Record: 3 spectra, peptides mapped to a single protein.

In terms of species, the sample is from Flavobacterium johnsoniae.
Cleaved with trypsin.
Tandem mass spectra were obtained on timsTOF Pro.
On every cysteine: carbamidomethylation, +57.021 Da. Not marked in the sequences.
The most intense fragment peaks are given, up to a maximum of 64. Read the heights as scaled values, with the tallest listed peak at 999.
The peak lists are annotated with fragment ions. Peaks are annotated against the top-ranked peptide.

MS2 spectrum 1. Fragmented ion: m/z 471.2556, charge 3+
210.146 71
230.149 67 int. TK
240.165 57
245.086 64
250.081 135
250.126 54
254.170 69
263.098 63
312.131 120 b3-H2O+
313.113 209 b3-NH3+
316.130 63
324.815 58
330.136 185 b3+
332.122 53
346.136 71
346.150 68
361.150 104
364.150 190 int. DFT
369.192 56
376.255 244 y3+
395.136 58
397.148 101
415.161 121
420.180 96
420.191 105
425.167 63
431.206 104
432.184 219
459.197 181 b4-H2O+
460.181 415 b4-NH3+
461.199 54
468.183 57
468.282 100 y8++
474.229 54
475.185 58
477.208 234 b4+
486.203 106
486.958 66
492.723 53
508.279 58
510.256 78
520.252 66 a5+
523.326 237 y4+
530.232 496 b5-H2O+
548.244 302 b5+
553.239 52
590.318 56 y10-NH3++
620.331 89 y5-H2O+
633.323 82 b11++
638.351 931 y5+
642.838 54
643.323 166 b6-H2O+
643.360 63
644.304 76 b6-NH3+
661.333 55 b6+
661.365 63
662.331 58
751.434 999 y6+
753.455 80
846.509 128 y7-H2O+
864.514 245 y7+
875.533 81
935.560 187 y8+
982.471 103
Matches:
1. QSNFAILDFTKK [99%]

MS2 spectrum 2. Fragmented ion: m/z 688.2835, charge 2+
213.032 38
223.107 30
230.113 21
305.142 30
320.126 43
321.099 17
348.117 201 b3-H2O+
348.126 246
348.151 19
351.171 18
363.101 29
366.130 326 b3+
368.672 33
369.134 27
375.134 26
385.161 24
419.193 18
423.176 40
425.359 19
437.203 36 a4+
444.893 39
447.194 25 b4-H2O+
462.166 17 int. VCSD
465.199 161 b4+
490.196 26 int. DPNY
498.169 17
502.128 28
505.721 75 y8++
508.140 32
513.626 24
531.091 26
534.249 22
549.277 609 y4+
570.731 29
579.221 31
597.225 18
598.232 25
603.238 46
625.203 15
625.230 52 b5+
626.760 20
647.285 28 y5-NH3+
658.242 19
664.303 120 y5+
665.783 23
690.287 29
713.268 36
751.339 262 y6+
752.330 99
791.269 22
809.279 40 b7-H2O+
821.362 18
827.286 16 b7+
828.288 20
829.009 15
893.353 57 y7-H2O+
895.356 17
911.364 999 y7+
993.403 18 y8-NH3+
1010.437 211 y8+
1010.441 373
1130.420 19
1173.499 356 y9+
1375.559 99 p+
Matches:
1. DSYVCSDPNYR [99%]

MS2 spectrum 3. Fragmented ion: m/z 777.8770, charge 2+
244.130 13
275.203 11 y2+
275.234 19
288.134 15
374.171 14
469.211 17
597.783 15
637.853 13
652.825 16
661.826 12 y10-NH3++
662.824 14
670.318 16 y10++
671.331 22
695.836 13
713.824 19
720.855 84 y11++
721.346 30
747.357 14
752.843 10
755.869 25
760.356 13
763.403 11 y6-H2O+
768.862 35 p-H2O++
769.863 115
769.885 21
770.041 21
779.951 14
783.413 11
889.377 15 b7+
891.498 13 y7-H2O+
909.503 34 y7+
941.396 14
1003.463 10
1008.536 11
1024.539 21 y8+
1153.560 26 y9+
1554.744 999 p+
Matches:
1. NTWEDKDLYDKK [99%]

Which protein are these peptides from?
Phosphoenolpyruvate carboxykinase (ATP) (pckA, A5FK68).

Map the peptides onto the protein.
DSYVCSDPNYR (111-121), QSNFAILDFTKK (175-186), NTWEDKDLYDKK (492-503).

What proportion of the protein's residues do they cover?
Sequence coverage is 7% (35 of 534 residues).